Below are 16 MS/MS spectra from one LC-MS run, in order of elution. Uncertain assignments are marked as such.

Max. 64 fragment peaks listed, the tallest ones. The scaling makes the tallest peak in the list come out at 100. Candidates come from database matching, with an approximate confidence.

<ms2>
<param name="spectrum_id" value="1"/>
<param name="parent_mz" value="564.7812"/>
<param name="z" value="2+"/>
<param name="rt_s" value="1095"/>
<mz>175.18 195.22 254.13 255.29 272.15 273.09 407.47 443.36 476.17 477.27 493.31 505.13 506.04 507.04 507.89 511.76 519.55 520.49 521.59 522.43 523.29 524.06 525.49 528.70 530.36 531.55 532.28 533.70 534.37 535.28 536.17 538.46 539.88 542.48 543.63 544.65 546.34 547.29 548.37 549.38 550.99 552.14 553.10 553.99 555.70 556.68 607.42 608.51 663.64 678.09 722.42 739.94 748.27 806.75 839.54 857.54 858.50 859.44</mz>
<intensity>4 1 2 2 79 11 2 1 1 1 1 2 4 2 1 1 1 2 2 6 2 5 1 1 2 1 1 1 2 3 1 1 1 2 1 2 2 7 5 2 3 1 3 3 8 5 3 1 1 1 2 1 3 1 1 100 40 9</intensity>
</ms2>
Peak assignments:
175.18 → y1 +R
272.15 → y2 +P
607.42 → y5 +GYD
722.42 → y6 +N[+0.9840]
859.44 → y7 +H
407.47 → b3 +LRH
522.43 → b4 +N[+0.9840]
857.54 → b7 +GYD
523.29 → b4 isotope
608.51 → y5 isotope
858.50 → b7 isotope
Top candidate: LRHN[+0.9840]GYDPR
Conf.: 0.95
Next best: -
Error: +0.6 ppm | Explained intensity: 69% | Bonds covered: 5 of 8 | Protein: Creatine kinase S-type, mitochondrial (Ckmt2, Q6P8J7) | Organism: Mus musculus | Order taken from the database: L1-R2, G5-D7

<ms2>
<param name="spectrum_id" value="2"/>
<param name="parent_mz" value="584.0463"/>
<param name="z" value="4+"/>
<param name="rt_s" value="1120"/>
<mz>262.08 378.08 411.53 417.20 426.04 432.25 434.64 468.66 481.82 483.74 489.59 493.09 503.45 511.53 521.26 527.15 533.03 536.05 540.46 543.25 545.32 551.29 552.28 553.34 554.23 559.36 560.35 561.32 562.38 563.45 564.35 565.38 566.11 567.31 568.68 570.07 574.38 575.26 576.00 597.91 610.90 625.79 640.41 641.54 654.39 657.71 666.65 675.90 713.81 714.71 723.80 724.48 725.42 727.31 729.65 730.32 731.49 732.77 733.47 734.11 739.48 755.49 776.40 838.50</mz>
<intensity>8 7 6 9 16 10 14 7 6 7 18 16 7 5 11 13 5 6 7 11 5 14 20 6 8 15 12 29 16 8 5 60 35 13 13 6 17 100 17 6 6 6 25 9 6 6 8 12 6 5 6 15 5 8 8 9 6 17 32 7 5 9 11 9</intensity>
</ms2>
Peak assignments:
503.45 → y4
755.49 → y6 +N[+0.9840]H
739.48 → y12^2+
543.25 → b5
493.09 → b9^2+
561.32 → b10^2+ +H
733.47 → b13^2+ +KTD
489.59 → b13^3+
527.15 → b14^3+ +L
565.38 → y14^3+ or b15^3+
640.41 → y5 or b6
724.48 → b7-NH3 or b13-H2O^2+
Top candidate: HGGYKPTDKHKTDLN[+0.9840]HENLK
Conf.: 0.85
Next best: HGGYKPTDKHKTDLNHEN[+0.9840]LK (0.10)
Error: +0.0 ppm | Explained intensity: 29% | Bonds covered: 7 of 19 | Protein: Creatine kinase M-type (Ckm, P07310) | Organism: Mus musculus | Order taken from the database: H1-K5, P6-D8, K11-D13, N15-H16, E17-K20

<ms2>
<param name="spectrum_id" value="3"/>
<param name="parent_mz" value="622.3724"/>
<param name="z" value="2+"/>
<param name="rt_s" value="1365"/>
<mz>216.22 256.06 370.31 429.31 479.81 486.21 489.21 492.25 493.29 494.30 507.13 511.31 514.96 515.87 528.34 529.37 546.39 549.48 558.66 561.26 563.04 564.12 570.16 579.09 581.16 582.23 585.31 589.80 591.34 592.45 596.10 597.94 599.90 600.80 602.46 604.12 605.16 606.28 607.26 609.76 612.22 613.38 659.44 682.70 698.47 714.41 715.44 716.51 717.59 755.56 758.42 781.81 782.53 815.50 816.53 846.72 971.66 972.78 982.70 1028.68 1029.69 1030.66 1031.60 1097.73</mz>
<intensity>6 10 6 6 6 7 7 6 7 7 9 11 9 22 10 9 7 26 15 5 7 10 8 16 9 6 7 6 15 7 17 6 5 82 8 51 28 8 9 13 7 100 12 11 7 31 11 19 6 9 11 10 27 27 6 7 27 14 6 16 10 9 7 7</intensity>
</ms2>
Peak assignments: no assignments
Top candidate: unknown

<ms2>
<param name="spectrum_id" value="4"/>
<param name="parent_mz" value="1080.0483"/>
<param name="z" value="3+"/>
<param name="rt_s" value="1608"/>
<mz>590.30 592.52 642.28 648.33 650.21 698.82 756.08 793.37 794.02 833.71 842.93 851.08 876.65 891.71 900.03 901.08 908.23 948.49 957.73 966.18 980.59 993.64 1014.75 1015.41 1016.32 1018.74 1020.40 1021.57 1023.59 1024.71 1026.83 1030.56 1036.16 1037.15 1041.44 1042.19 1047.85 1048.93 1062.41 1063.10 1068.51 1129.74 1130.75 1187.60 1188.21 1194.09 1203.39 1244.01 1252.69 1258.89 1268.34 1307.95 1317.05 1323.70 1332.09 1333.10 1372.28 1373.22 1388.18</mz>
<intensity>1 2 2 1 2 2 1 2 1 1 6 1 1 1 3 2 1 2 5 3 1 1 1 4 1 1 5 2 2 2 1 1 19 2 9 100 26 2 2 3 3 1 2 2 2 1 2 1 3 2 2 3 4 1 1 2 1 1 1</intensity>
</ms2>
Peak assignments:
900.03 → y15^2+
957.73 → y16^2+ +D
1187.60 → y20^2+
793.37 → y14-H3PO4^2+
966.18 → y17-H3PO4^2+
1047.85 → prec-H3PO4^3+
Top candidate: QGYEEEEDDDDDDGDDDS[+79.9663]TEHVHQAHR
Conf.: 0.60
Next best: QGYEEEEDDDDDDGDDDST[+79.9663]EHVHQAHR (0.35)
Protein: Histidine-rich calcium-binding protein (Hrc, Q9WVE4) | Organism: Mus musculus

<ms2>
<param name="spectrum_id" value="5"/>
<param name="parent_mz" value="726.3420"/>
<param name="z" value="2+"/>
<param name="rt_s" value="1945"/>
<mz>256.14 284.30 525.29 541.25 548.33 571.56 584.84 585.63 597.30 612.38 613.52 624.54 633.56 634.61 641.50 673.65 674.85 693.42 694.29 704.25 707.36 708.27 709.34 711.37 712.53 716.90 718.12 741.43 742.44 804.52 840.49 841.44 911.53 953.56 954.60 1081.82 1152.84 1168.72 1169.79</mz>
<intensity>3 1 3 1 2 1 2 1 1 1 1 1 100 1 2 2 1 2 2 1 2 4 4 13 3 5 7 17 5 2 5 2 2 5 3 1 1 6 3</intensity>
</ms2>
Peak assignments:
741.43 → y7
548.33 → y11^2+
633.56 → y13^2+ +P[+15.9949]G
711.37 → b8
693.42 → b8-H2O
712.53 → b8 isotope
742.44 → y7 isotope
Top candidate: GEP[+15.9949]GPSGLP[+15.9949]GPP[+15.9949]GER
Conf.: 0.30
Next best: anything else (0.70)

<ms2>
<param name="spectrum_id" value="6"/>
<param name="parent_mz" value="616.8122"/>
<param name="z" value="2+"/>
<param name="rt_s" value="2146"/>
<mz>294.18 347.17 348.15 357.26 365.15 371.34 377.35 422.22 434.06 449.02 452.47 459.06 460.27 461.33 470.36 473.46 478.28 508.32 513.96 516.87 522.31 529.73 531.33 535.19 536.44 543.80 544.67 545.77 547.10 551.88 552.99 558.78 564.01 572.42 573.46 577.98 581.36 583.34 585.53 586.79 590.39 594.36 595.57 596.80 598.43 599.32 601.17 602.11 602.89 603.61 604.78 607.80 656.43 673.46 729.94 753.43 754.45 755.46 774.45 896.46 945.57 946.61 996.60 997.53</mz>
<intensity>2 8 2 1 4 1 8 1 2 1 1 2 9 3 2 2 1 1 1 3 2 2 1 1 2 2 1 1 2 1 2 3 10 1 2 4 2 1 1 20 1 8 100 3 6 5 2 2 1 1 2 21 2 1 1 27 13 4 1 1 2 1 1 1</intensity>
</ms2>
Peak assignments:
945.57 → y8
547.10 → y9^2+ +F
470.36 → b8^2+
607.80 → prec-H2O^2+
946.61 → y8 isotope
Top candidate: [+43.0058]-PFGNTHNKFK
Conf.: 0.40
Next best: anything else (0.60)

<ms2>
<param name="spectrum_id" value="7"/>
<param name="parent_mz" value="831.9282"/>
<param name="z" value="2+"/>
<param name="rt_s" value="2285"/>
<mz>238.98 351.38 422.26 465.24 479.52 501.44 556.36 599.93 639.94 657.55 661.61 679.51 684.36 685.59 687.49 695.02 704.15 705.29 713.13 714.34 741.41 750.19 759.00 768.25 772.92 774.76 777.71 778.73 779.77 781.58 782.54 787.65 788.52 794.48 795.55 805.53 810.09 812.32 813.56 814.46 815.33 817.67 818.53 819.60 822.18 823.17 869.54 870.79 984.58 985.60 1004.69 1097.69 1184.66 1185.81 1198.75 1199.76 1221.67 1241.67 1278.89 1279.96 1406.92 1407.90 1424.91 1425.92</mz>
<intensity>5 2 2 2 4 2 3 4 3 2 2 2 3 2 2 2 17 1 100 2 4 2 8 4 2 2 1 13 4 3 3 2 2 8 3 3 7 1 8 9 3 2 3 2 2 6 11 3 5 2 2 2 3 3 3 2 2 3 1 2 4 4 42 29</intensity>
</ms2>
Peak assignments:
741.41 → y5
869.54 → y6 +K
984.58 → y7 +D
1198.75 → y9 +TL
599.93 → y9^2+
1424.91 → y11 +PE
713.13 → y11^2+
781.58 → y12^2+ +H
465.24 → b4
794.48 → b7 +TLD
1241.67 → b10 +KFD[+57.0215]
1406.92 → y11-H2O
704.15 → y11-H2O^2+
823.17 → prec-H2O^2+
795.55 → b7 isotope
985.60 → y7 isotope
1199.76 → y9 isotope
1407.90 → y11-H2O isotope
1425.92 → y11 isotope
Top candidate: THPETLDKFD[+57.0215]KFK
Conf.: 0.25
Next best: THPETLDK[+57.0215]FDKFK (0.25); THPETLDKFDK[+57.0215]FK (0.15); anything else (0.35)

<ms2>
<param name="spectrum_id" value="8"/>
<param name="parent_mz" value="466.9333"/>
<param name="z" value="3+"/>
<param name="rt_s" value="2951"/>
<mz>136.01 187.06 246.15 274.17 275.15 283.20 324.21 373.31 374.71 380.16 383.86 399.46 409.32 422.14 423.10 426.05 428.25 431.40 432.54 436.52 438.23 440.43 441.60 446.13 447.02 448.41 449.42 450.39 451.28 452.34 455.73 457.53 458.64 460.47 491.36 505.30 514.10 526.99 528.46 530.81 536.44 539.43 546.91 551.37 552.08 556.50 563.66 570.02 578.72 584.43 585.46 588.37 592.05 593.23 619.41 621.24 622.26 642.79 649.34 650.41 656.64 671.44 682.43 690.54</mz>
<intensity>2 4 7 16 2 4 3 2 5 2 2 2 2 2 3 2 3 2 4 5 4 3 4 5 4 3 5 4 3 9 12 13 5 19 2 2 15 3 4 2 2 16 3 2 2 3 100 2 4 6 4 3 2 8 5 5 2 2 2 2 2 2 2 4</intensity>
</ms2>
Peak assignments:
457.53 → y7^2+
514.10 → y8^2+ +I
373.31 → b3 +SWV
246.15 → a2
274.17 → y2 or b2
563.66 → y9^2+ or b9^2+
Top candidate: SWVIDQK[+43.0058]KPVR
Conf.: 0.35
Next best: SWVIDQKK[+43.0058]PVR (0.15); anything else (0.50)

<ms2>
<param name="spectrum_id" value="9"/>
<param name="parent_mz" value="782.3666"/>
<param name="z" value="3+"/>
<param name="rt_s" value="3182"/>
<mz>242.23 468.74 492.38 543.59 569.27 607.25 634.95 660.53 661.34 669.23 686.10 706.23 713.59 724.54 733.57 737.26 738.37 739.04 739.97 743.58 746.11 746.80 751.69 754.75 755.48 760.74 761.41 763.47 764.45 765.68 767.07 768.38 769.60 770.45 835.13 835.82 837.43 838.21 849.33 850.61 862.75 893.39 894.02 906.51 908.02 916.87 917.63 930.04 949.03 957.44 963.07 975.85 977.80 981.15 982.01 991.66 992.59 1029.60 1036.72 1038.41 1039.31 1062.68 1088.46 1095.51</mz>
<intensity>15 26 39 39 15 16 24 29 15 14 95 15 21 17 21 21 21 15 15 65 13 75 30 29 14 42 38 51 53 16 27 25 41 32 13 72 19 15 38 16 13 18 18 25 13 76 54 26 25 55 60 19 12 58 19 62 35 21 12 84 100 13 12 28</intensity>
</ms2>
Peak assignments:
607.25 → y4
492.38 → y7^2+ +TC[+57.0215]D
686.10 → y12^2+
743.58 → y13^2+ +D
835.82 → y15^2+ +LA
916.87 → y16^2+ +Y
981.15 → y17^2+ +K
1038.41 → y18^2+ +D
242.23 → a2
Top candidate: [+57.0215]-VIDKYLADGGSADTC[+57.0215]DEFRR
Conf.: 0.30
Next best: anything else (0.70)

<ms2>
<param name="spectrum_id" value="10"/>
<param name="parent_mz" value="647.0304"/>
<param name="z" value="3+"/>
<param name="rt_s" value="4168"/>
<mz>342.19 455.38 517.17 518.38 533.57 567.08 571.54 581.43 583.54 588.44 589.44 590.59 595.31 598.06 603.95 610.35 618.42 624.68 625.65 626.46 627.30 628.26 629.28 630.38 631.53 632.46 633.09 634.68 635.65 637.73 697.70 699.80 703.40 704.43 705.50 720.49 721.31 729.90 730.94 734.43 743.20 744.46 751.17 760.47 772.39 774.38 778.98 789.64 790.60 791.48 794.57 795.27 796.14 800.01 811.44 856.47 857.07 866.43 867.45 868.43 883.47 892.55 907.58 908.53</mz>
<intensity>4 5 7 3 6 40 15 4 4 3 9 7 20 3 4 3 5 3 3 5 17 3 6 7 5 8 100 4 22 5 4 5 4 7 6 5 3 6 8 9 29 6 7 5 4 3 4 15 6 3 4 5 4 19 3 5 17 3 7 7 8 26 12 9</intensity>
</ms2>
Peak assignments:
760.47 → y6
907.58 → y7 +F
567.08 → y9^2+ +PK
635.65 → y10^2+ +H
743.20 → y12^2+ +SK
571.54 → y14^3+ +NL
595.31 → y15^3+ +A
342.19 → b3 +[+43.0058]-LAN
455.38 → b4 +L
908.53 → y7 isotope
Top candidate: [+43.0058]-LANLSKHPKFEEILTR
Conf.: 0.85
Next best: anything else (0.15)
Error: +0.3 ppm | Explained intensity: 27% | Bonds covered: 8 of 15 | Protein: Creatine kinase M-type (Ckm, P07310) | Organism: Mus musculus | Order taken from the database: S5-K6, P8-K9, E11-R16

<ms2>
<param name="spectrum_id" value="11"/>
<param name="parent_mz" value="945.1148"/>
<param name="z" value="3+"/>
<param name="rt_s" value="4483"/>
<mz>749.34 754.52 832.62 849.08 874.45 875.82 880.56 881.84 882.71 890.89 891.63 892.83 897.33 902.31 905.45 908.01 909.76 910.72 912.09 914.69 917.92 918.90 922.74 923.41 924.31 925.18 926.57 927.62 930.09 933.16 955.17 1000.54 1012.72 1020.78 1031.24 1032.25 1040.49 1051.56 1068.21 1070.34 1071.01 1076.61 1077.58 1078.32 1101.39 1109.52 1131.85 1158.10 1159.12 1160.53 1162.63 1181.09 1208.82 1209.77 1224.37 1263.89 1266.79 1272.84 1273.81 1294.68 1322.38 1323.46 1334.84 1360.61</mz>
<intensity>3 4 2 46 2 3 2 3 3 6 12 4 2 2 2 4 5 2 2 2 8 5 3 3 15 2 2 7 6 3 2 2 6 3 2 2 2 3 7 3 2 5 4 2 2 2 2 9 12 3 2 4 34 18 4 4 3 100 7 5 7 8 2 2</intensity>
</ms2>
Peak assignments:
1272.84 → y23^2+
849.08 → y23^3+
1323.46 → y24^2+ +T
891.63 → y8-H2O
892.83 → y8-H2O isotope
Top candidate: M[+57.0215]TPSGYTLDQC[+57.0215]IQTGVDNPGHPFIK
Conf.: 0.20
Next best: [+57.0215]-MTPSGYTLDQC[+57.0215]IQTGVDNPGHPFIK (0.15); anything else (0.65)

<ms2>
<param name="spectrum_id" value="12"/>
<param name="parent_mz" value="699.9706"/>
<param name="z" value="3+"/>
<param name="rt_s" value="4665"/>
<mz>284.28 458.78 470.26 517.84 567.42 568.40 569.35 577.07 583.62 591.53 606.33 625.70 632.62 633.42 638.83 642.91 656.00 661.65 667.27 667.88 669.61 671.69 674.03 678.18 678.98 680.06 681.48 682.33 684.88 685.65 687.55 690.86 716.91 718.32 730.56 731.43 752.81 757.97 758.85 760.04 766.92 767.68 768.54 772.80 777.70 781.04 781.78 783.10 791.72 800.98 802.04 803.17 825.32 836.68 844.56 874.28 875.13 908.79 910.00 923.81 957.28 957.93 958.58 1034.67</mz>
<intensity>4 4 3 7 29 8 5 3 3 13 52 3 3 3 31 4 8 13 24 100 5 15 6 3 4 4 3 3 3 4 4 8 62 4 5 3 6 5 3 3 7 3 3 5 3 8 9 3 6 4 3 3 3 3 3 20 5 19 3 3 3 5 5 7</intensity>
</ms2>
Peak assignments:
470.26 → y4
567.42 → y5 +P
730.56 → y6 +Y
781.04 → y12^2+
874.28 → y13^2+ +W
638.83 → y14^3+ +S[+79.9663]
667.27 → b5
591.53 → b9^2+
684.88 → b10^2+ +W
908.79 → y14-H3PO4^2+
606.33 → y14-H3PO4^3+
568.40 → y5 isotope
731.43 → y6 isotope
Top candidate: SPS[+79.9663]WEPFRDWYPAHSR
Conf.: 0.70
Next best: S[+79.9663]PSWEPFRDWYPAHSR (0.25)
Protein: Heat shock protein beta-1 (Hspb1, P14602) | Organism: Mus musculus

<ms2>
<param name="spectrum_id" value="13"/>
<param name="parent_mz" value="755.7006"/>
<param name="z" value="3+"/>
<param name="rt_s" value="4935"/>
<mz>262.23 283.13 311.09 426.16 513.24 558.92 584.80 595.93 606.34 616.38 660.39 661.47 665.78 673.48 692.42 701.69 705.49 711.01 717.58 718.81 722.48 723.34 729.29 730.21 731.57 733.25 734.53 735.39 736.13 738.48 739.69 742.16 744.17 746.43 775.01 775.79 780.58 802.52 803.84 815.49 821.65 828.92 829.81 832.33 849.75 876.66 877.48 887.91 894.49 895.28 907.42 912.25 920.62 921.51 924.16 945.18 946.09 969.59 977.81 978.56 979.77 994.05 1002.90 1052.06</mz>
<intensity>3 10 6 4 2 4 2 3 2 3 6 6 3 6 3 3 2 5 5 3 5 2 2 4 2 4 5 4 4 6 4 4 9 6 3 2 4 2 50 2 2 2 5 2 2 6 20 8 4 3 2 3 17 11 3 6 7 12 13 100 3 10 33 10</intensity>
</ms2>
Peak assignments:
616.38 → y5
673.48 → y6 +G
775.01 → y15^2+
803.84 → y16^2+ +G
920.62 → y18^2+ +SF
977.81 → y19^2+ +D
311.09 → b2 +YF
426.16 → b3 +D
513.24 → b4 +S
660.39 → b5 +F
832.33 → b7 +GD
283.13 → a2
Top candidate: YFDSFGDLSSASAIMGNAK[+57.0215]VK
Conf.: 0.20
Next best: YFDSFGDLSSASAIM[+57.0215]GNAKVK (0.10); anything else (0.70)

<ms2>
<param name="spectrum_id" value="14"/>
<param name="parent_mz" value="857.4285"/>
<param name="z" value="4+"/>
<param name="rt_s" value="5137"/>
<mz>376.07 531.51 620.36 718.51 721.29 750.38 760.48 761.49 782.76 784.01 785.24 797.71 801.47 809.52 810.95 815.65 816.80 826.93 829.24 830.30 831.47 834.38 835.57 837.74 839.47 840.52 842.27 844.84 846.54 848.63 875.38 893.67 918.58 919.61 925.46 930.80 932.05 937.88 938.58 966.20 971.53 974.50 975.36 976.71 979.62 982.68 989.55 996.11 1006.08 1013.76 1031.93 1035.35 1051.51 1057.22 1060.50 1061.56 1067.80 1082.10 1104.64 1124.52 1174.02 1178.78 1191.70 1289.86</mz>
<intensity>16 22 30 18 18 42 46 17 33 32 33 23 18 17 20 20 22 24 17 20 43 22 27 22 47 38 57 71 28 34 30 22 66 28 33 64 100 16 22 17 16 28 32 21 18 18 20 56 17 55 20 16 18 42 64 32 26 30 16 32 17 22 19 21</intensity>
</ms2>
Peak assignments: no assignments
Top candidate: none found

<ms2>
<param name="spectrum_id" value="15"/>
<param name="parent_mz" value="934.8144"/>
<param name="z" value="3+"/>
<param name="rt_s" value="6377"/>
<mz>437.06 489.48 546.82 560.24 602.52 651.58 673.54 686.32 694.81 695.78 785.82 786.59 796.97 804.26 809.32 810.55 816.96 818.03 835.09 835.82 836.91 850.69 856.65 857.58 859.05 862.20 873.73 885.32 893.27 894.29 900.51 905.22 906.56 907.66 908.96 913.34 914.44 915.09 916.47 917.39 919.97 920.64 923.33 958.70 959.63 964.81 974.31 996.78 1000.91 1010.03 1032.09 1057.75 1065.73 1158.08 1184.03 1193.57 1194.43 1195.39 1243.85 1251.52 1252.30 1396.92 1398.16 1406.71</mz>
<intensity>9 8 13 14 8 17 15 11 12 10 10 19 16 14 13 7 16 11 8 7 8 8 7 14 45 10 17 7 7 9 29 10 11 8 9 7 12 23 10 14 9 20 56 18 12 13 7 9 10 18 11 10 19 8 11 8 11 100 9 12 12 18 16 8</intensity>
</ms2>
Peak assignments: no assignments
Top candidate: no confident match

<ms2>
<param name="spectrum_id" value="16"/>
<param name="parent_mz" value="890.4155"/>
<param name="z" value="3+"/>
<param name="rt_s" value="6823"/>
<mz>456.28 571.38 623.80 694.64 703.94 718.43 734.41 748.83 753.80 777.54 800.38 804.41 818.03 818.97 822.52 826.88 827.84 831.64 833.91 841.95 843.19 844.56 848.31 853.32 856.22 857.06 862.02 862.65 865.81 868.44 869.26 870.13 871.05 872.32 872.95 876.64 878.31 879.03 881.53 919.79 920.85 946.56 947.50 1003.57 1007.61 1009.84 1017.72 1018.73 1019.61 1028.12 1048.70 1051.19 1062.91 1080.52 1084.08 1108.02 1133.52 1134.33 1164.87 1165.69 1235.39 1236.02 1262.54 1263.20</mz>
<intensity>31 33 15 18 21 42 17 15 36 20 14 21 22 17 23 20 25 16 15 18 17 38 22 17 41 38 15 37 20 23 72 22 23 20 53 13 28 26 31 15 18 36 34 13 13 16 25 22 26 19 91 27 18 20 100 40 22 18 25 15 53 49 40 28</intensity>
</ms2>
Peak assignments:
456.28 → y4
571.38 → y5 +D
718.43 → y6 +F
831.64 → y7 +L
946.56 → y8 +D
1017.72 → y9 +A
1019.61 → y17^2+
1133.52 → y20^2+ +VAG
1235.39 → y22^2+ +GM[+15.9949]
703.94 → b13^2+
753.80 → b14^2+ +V
826.88 → b15^2+ +F
862.65 → b16^2+ +A
1262.54 → b23^2+
818.03 → b15-H2O^2+
Top candidate: TVGM[+15.9949]VAGDEESYEVFADLFDPVIK and a sodium ion in place of a proton (+21.982 Da), position not fixed by the fragments
Conf.: 0.40
Next best: anything else (0.60)

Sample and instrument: Origin (species): Mus musculus. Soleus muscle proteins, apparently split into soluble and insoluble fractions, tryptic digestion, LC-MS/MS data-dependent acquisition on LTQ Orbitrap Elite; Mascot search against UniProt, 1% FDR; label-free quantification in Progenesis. Sample details: strain: C57BL/6J; material: soleus muscle; treatment: hypergravity. Protease for the digest: trypsin. Instrument used: LTQ Orbitrap Elite. Expect fragment mass errors of up to 0.5 m/z.